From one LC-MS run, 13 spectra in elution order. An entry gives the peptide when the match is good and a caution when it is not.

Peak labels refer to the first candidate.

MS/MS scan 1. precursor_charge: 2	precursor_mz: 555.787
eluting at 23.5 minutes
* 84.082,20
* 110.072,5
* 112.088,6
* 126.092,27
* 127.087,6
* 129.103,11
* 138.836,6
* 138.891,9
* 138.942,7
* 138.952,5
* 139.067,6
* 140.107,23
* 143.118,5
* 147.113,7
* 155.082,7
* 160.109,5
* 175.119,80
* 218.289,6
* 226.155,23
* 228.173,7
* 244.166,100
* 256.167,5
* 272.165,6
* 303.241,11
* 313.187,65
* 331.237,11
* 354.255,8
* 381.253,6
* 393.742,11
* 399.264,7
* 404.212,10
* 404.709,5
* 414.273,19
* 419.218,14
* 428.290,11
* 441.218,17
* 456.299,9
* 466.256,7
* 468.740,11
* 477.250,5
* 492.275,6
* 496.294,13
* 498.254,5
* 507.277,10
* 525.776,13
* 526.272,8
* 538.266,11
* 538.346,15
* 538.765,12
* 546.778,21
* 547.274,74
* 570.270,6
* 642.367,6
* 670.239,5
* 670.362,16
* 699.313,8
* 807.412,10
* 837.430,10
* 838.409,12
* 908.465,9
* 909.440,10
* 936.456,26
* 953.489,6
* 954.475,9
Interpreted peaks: {"y_1": 175.119, "y_3": 441.218, "y_4": 570.270, "y_5": 699.313, "b_2": 256.167, "b_5": 670.362, "b_6": 807.412, "b_6++": 404.212, "b_7": 936.456, "b_7++": 468.740, "y_7-NH3": 909.440, "a_2": 228.173, "a_7": 908.465, "p-H2O++": 546.778, "p-NH3++": 547.274, "imm. H": 110.072, "imm. R-NH3": 112.088}
Hits:
* K[+56.0262]AREEHER 0.80
* [+56.0262]-KAREEHER 0.05
The doubt is over which residue is modified.
Taxon: Homo sapiens

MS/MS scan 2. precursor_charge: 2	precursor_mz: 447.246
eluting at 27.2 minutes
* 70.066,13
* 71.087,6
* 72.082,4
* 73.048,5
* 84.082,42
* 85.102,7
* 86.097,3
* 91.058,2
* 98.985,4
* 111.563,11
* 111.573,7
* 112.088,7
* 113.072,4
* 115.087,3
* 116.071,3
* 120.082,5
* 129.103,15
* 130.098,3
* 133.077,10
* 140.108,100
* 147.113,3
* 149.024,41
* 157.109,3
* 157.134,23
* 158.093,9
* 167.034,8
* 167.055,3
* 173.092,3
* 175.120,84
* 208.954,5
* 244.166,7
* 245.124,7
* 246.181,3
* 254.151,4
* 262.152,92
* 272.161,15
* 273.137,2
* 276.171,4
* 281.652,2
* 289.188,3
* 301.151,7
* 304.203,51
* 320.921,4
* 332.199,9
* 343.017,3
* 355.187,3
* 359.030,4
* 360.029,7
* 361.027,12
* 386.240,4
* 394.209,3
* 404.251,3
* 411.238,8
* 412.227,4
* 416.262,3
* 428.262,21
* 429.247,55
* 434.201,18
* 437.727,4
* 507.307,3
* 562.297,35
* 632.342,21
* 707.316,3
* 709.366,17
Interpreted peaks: {"y_1": 175.120, "y_2": 262.152, "y_4": 434.201, "y_5": 562.297, "y_5++": 281.652, "y_6": 709.366, "y_6++": 355.187, "b_2": 332.199, "b_5": 632.342, "y_1-H2O": 157.109, "y_1-NH3": 158.093, "y_2-NH3": 245.124, "y_5-NH3++": 273.137, "a_1": 157.134, "a_2": 304.203, "internal FK": 276.171, "internal KGD": 301.151, "imm. K-NH3": 84.082, "imm. R-NH3": 112.088, "imm. F": 120.082}
Hits:
* K[+56.0262]FKGDSR 0.90
Chemical formula: C39H64N12O12; Calculated monoisotopic mass: 892.4767 Da; Taxon: Homo sapiens

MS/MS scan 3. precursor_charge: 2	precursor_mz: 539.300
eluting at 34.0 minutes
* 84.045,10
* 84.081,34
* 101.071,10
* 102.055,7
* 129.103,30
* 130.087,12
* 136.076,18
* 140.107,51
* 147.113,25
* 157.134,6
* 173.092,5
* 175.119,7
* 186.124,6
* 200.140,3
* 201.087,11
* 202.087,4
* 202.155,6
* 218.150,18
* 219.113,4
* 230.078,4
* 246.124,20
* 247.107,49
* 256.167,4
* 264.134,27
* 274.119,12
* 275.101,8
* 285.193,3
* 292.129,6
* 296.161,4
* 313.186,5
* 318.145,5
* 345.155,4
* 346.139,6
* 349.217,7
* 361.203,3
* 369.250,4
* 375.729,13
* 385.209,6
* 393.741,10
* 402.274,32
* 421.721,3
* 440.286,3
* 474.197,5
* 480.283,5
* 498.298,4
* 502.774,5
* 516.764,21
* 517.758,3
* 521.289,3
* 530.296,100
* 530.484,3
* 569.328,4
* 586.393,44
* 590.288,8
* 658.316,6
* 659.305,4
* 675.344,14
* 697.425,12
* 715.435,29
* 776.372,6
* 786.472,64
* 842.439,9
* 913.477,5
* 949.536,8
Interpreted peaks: {"y_1": 147.113, "y_2": 218.150, "y_3": 402.274, "y_4": 586.393, "y_5": 715.435, "y_6": 786.472, "y_6++": 393.741, "y_7": 949.536, "b_2": 292.129, "y_1-H2O": 129.103, "y_1-NH3": 130.087, "y_2-H2O": 200.140, "y_5-H2O": 697.425, "y_5-H2O++": 349.217, "b_2-H2O": 274.119, "b_2-NH3": 275.101, "b_3-H2O": 345.155, "b_3-NH3": 346.139, "b_4-H2O": 474.197, "b_5-H2O": 658.316, "b_5-NH3": 659.305, "b_6-H2O": 842.439, "b_6-H2O++": 421.721, "b_7-H2O": 913.477, "a_1": 101.071, "a_2": 264.134, "p-H2O++": 530.296, "internal AE-CO": 173.092, "internal AE": 201.087, "internal K[+56.0262]A": 256.167, "internal K[+56.0262]K[+56.0262]": 369.250, "internal AEK[+56.0262]": 385.209, "internal K[+56.0262]K[+56.0262]A": 440.286, "internal AEK[+56.0262]K[+56.0262]": 569.328, "imm. E-H2O": 84.045, "imm. K-NH3": 84.081, "imm. E": 102.055, "imm. Y": 136.076}
Hits:
* QYAEK[+56.0262]K[+56.0262]AK 0.90
Chemical formula: C49H80N12O15; Calculated monoisotopic mass: 1076.5866 Da; Taxon: Homo sapiens

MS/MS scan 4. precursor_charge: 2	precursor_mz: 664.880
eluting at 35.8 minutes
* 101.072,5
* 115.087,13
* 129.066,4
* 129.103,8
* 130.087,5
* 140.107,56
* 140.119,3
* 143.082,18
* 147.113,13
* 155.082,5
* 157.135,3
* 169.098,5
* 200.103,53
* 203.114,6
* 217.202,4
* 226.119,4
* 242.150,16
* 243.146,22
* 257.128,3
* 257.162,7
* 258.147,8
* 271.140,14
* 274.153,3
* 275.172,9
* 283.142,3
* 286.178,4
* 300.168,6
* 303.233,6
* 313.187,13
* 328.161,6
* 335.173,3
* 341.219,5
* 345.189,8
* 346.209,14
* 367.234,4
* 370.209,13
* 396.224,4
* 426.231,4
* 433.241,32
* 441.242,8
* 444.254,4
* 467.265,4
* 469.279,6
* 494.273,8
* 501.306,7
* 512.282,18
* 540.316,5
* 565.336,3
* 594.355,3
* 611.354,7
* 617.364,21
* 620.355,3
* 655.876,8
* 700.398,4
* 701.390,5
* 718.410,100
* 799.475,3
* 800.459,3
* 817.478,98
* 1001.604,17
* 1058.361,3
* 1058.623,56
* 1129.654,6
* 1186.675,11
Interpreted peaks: {"y_1": 147.113, "y_2": 275.172, "y_3": 346.209, "y_4": 433.241, "y_5": 617.364, "y_6": 718.410, "y_7": 817.478, "y_8": 1001.604, "y_8++": 501.306, "y_9": 1058.623, "y_10": 1129.654, "y_10++": 565.336, "y_11": 1186.675, "b_2": 143.082, "b_3": 200.103, "b_4": 271.140, "b_5": 328.161, "b_6": 512.282, "b_7": 611.354, "y_1-H2O": 129.103, "y_1-NH3": 130.087, "y_2-H2O": 257.162, "y_2-NH3": 258.147, "y_6-H2O": 700.398, "y_6-NH3": 701.390, "y_7-H2O": 799.475, "y_7-NH3": 800.459, "y_12-H2O++": 620.355, "b_6-H2O": 494.273, "a_2": 115.087, "a_4": 243.146, "a_5": 300.168, "p-H2O++": 655.876, "internal AG": 129.066, "internal GK[+56.0262]": 242.150, "internal TK[+56.0262]": 286.178, "internal AGK[+56.0262]": 313.187, "internal GK[+56.0262]V": 341.219, "internal GAGK[+56.0262]": 370.209, "imm. Q": 101.072}
Hits:
* AAGAGK[+56.0262]VTK[+56.0262]SAQK 0.90
Chemical formula: C57H101N17O19; Calculated monoisotopic mass: 1327.7460 Da

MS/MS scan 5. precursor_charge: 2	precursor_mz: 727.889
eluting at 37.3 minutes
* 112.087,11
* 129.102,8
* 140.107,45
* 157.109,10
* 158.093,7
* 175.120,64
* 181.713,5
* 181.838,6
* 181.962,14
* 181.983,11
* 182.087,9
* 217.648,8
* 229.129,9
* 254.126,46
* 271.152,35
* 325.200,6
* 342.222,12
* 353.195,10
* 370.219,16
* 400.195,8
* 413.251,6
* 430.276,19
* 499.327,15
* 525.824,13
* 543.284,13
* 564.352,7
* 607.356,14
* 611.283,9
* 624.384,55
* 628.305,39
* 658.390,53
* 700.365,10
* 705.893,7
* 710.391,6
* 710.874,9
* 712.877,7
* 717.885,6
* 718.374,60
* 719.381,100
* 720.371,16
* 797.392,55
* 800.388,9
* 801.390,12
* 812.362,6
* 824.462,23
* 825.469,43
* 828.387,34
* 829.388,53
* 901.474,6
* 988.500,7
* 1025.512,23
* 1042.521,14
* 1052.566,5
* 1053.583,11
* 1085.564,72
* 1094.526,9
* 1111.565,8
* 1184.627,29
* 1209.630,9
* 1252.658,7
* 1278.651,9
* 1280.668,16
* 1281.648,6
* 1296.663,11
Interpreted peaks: {"y_1": 175.120, "y_3": 430.276, "y_5": 658.390, "y_8": 901.474, "y_9": 988.500, "y_10": 1085.564, "y_10++": 543.284, "y_11": 1184.627, "b_2": 271.152, "b_3": 370.219, "b_8": 797.392, "b_10": 1025.512, "b_11": 1209.630, "b_12": 1280.668, "y_1-H2O": 157.109, "y_1-NH3": 158.093, "y_2-NH3": 229.129, "y_3-NH3": 413.251, "b_2-NH3": 254.126, "b_3-NH3": 353.195, "a_3": 342.222, "p-NH3++": 719.381, "imm. R-NH3": 112.087}
Hits:
* NRVPSAGDVEK[+56.0262]AR 0.90
Chemical formula: C60H103N21O21; Calculated monoisotopic mass: 1453.7637 Da; Taxon: Homo sapiens

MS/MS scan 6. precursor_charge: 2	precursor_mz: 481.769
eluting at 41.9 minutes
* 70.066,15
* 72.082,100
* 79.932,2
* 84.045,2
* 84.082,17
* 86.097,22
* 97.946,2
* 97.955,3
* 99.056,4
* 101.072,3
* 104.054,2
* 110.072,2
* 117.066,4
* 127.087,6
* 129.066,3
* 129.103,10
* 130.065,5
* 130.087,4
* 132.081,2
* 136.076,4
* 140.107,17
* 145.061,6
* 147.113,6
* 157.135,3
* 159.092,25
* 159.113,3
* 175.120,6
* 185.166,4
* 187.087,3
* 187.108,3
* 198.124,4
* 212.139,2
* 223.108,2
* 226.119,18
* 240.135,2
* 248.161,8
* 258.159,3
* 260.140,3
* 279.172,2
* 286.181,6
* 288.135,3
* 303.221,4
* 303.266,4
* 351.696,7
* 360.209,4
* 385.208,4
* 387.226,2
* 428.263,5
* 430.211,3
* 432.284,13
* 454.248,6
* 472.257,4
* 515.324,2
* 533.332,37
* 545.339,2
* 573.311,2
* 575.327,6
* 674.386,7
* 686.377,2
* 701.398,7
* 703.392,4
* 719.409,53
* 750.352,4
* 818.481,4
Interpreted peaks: {"y_1": 147.113, "y_2": 248.161, "y_3": 432.284, "y_4": 533.332, "y_5": 719.409, "y_5++": 360.209, "y_6": 818.481, "b_2": 145.061, "b_4": 430.211, "y_1-H2O": 129.103, "y_1-NH3": 130.087, "y_4-H2O": 515.324, "y_5-H2O": 701.398, "y_5-NH3++": 351.696, "b_3-H2O": 226.119, "a_2": 117.066, "internal SV-CO": 159.113, "internal SV": 187.108, "internal WT-CO": 260.140, "internal WT": 288.135, "internal TK[+56.0262]T": 387.226, "internal WTK[+56.0262]-H2O": 454.248, "internal WTK[+56.0262]": 472.257, "imm. V": 72.082, "imm. K-NH3": 84.082, "imm. W": 159.092}
Hits:
* GSVWTK[+56.0262]TK 0.90
Chemical formula: C44H71N11O13; Calculated monoisotopic mass: 961.5233 Da; Taxon: Homo sapiens

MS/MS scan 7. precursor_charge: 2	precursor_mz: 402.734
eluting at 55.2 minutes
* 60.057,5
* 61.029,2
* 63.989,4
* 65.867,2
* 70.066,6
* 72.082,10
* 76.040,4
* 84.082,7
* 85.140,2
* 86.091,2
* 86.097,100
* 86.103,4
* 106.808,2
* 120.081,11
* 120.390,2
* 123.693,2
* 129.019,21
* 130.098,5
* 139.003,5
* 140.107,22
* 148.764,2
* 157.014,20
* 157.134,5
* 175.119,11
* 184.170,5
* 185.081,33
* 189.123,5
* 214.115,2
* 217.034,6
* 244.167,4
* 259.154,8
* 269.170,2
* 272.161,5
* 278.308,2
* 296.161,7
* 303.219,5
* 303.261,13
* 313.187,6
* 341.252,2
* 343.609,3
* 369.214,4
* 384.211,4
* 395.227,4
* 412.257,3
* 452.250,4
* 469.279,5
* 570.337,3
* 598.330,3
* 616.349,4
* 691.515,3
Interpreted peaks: {"y_1": 76.040, "y_2": 189.123, "b_2": 313.187, "b_3": 412.257, "b_4": 469.279, "b_5": 616.349, "b_2-NH3": 296.161, "b_3-NH3": 395.227, "b_4-NH3": 452.250, "b_5-H2O": 598.330, "imm. V": 72.082, "imm. L/I": 86.097, "imm. F": 120.081}
Hits:
* QK[+56.0262]VGFLG 0.70

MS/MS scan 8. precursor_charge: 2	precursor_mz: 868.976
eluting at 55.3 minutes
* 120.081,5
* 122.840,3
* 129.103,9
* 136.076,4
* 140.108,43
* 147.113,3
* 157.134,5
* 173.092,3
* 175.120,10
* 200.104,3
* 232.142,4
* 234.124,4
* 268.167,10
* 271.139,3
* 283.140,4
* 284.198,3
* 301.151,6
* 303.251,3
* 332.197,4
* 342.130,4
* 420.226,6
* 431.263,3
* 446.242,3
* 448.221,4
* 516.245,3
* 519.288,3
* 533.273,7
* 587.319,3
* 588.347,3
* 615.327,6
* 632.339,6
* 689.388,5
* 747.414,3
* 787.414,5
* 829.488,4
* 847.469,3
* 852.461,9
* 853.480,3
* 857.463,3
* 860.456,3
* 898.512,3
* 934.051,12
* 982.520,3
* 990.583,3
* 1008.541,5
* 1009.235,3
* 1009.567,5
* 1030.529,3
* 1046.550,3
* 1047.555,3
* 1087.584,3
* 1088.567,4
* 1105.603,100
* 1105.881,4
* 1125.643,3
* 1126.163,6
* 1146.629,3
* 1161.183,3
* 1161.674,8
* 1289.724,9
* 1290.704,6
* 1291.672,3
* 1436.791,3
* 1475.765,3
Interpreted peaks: {"y_1": 175.120, "y_2": 232.142, "y_5": 519.288, "y_7": 689.388, "y_8": 852.461, "y_10": 1008.541, "y_11": 1105.603, "y_12": 1289.724, "y_13": 1436.791, "b_3": 301.151, "b_4": 448.221, "b_5": 632.339, "y_11-H2O": 1087.584, "y_11-NH3": 1088.567, "b_3-H2O": 283.140, "b_9-H2O": 1030.529, "a_4": 420.226, "p-NH3++": 860.456, "internal FK[+56.0262]": 332.197, "internal NFK[+56.0262]": 446.242, "internal SNFK[+56.0262]": 533.273, "internal PGVYAV": 587.319, "imm. F": 120.081, "imm. Y": 136.076}
Hits:
* VSNFK[+56.0262]PGVYAVSVTGR 0.90
Chemical formula: C79H125N21O23; Calculated monoisotopic mass: 1735.9257 Da; Taxon: Homo sapiens

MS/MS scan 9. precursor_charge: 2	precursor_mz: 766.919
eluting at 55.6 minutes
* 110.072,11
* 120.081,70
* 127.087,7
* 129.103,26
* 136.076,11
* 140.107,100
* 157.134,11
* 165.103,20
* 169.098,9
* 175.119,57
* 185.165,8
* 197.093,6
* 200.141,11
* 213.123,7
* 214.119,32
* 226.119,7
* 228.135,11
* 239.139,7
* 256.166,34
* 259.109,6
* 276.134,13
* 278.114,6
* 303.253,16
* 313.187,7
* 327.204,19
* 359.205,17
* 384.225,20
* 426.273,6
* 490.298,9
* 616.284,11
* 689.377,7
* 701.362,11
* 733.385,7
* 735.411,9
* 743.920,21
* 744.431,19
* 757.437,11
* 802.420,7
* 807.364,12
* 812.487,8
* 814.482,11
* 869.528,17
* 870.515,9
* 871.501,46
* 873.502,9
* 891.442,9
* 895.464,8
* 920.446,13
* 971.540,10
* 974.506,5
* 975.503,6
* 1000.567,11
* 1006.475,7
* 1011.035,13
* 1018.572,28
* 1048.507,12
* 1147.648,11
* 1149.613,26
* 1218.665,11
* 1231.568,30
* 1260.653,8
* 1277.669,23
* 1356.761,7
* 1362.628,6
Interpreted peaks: {"y_1": 175.119, "y_4": 490.298, "y_7": 814.482, "y_8": 871.501, "y_9": 1018.572, "y_10": 1149.613, "y_11": 1277.669, "b_2": 256.166, "b_3": 384.225, "y_3-H2O": 359.205, "y_9-H2O": 1000.567, "y_11-NH3": 1260.653, "b_2-NH3": 239.139, "imm. F": 120.081}
Hits:
* AK[+56.0262]QMFGPQVLTTR 0.90
Chemical formula: C68H113N19O19S; Calculated monoisotopic mass: 1531.8181 Da; Taxon: Homo sapiens

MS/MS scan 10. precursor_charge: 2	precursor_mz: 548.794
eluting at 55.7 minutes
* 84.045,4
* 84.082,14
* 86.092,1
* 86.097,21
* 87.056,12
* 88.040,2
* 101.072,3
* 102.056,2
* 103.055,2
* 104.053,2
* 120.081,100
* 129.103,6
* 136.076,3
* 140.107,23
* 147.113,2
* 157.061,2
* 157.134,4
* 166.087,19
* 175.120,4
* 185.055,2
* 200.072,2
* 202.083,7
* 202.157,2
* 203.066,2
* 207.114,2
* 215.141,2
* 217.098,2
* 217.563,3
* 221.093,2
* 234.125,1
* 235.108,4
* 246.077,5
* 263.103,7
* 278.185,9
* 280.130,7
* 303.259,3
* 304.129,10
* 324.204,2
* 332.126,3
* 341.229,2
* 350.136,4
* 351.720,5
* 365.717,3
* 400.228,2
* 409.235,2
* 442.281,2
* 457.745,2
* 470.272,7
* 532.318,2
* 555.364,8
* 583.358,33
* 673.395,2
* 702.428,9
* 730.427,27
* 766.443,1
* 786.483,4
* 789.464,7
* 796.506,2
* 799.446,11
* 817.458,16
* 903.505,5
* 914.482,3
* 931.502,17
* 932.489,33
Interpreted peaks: {"y_1": 166.087, "y_2": 280.130, "b_2": 341.229, "b_3": 470.272, "b_4": 583.358, "b_5": 730.427, "b_5++": 365.717, "b_6": 817.458, "b_6++": 409.235, "b_7": 931.502, "y_2-NH3": 263.103, "y_3-NH3": 350.136, "b_2-NH3": 324.204, "b_6-H2O": 799.446, "b_6-H2O++": 400.228, "b_7-NH3": 914.482, "b_7-NH3++": 457.745, "a_1": 157.134, "a_3": 442.281, "a_4": 555.364, "a_5": 702.428, "a_6": 789.464, "a_7": 903.505, "internal SN": 202.083, "internal FS-CO": 207.114, "internal FS-H2O": 217.098, "internal FS": 235.108, "imm. E-H2O": 84.045, "imm. L/I": 86.097, "imm. N": 87.056, "imm. E": 102.056, "imm. F": 120.081}
Hits:
* K[+56.0262]REIFSNF 0.65
* [+56.0262]-KREIFSNF 0.20
The doubt is over which residue is modified.
Taxon: Homo sapiens

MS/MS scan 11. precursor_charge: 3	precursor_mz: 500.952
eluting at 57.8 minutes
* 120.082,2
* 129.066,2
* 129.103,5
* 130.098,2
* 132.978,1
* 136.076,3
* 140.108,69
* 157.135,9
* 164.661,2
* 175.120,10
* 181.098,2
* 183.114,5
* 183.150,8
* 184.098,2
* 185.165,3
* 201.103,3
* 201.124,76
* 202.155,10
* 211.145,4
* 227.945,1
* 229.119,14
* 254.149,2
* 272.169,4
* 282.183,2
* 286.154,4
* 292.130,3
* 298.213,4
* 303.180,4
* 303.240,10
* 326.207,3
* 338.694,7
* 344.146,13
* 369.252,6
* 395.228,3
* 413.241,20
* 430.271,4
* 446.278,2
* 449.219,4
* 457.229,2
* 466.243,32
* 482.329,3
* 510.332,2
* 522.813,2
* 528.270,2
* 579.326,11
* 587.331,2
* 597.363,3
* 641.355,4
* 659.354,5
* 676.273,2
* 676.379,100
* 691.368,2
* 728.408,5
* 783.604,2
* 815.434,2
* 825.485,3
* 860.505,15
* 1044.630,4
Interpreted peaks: {"y_1": 175.120, "y_2": 303.180, "y_3": 466.243, "y_4": 579.326, "y_5": 676.379, "y_5++": 338.694, "y_6": 860.505, "y_7": 1044.630, "y_7++": 522.813, "b_2": 229.119, "b_3": 344.146, "b_4": 457.229, "b_5": 641.355, "b_6++": 413.241, "y_2-NH3": 286.154, "y_3-NH3": 449.219, "y_5-NH3": 659.354, "a_2": 201.124, "internal PI-CO": 183.150, "internal PI": 211.145, "internal K[+56.0262]P": 282.183, "internal YQ": 292.130, "internal LK[+56.0262]": 298.213, "internal K[+56.0262]K[+56.0262]": 369.252, "internal DLK[+56.0262]K[+56.0262]": 597.363, "imm. Y": 136.076}
Hits:
* DLDLK[+56.0262]K[+56.0262]PIYQR 0.90
Chemical formula: C69H113N17O20; Calculated monoisotopic mass: 1499.8348 Da; Taxon: Homo sapiens

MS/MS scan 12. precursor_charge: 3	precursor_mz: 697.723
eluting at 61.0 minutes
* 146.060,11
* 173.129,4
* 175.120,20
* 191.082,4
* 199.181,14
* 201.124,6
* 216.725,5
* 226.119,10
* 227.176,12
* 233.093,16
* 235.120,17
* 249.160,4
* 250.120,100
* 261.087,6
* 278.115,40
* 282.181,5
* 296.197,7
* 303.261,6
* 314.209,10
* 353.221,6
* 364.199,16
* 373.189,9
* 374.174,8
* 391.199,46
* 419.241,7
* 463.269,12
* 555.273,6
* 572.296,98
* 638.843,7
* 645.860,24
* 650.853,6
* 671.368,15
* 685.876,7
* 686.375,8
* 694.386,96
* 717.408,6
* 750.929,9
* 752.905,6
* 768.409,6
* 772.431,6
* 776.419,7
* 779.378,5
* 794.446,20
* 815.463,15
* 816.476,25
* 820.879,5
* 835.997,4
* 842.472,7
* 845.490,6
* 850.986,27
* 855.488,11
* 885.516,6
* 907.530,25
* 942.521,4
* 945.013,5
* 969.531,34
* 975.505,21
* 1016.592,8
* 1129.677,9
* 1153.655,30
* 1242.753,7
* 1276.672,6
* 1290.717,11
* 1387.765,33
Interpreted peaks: {"y_1": 175.120, "y_4": 572.296, "y_5": 671.368, "y_6": 855.488, "y_7": 969.531, "y_8": 1153.655, "y_9": 1290.717, "y_9++": 645.860, "y_10": 1387.765, "y_10++": 694.386, "y_11++": 750.929, "y_12++": 794.446, "y_13++": 850.986, "y_14++": 907.530, "b_2": 278.115, "b_3": 391.199, "y_4-NH3": 555.273, "y_10-NH3++": 685.876, "y_13-NH3++": 842.472, "b_2-NH3": 261.087, "b_3-H2O": 373.189, "b_3-NH3": 374.174, "a_2": 250.120, "internal LS-CO": 173.129, "internal LL-CO": 199.181, "internal LS": 201.124, "internal LL": 227.176, "internal PH": 235.120, "internal LLS-H2O": 296.197, "internal LLS": 314.209, "internal PHK[+56.0262]": 419.241, "internal PHK[+56.0262]NK[+56.0262]": 717.408, "internal PHK[+56.0262]NK[+56.0262]V": 816.476, "y_10-NH3++ M+1": 686.375}
Hits:
* NYLLSLPHK[+56.0262]NK[+56.0262]VPWNR 0.90
Chemical formula: C98H151N27O24; Calculated monoisotopic mass: 2090.1425 Da; Taxon: Homo sapiens

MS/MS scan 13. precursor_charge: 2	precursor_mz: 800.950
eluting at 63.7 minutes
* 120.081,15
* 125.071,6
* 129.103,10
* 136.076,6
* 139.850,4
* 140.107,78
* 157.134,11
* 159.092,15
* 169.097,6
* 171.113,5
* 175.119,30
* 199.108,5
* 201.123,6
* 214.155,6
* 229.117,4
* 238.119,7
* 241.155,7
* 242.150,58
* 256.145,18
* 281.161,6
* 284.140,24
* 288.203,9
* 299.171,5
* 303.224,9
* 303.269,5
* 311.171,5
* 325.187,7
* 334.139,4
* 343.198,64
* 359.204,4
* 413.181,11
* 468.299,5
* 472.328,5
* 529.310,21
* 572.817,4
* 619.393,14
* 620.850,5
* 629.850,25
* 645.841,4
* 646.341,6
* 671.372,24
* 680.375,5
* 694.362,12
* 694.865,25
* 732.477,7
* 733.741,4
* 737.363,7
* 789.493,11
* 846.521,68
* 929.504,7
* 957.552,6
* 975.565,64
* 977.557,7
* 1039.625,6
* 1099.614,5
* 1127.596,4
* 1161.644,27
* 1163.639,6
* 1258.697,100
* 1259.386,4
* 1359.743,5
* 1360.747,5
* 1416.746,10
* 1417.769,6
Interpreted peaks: {"y_1": 175.119, "y_2": 288.203, "y_3": 472.328, "y_4": 619.393, "y_5": 732.477, "y_6": 789.493, "y_7": 846.521, "y_8": 975.565, "y_9": 1161.644, "y_10": 1258.697, "y_10++": 629.850, "y_11": 1359.743, "y_11++": 680.375, "b_2": 242.150, "b_3": 343.198, "y_8-H2O": 957.552, "y_9-NH3++": 572.817, "y_10-H2O++": 620.850, "y_11-H2O++": 671.372, "b_3-H2O": 325.187, "b_6-H2O": 737.363, "a_1": 157.134, "a_2": 214.155, "internal GL": 171.113, "internal TP": 199.108, "internal PW-CO": 256.145, "internal PW": 284.140, "internal PWE": 413.181, "imm. F": 120.081, "imm. W": 159.092, "y_11 M+1": 1360.747}
Hits:
* K[+56.0262]GTPWEGGLFK[+56.0262]LR 0.85
Chemical formula: C76H117N19O19; Calculated monoisotopic mass: 1599.8773 Da; Taxon: Homo sapiens

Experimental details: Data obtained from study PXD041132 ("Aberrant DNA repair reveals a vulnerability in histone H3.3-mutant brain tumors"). Source species: Homo sapiens. The study asks how pediatric glioma histone H3.3 mutations (K27M, G34R, G34V) affect histone modifications alongside aberrant DNA repair. U2OS cells expressing SNAP-tagged wild-type or mutant H3.3 were extracted, and histone bands were profiled for post-translational modifications by label-free LC-MS/MS, with solvent blanks included. Recorded for this sample: strain: U2OS; material: cells (histone gel bands from total extract). enzyme=trypsin. Fragmentation: HCD; instrument: Q Exactive HF.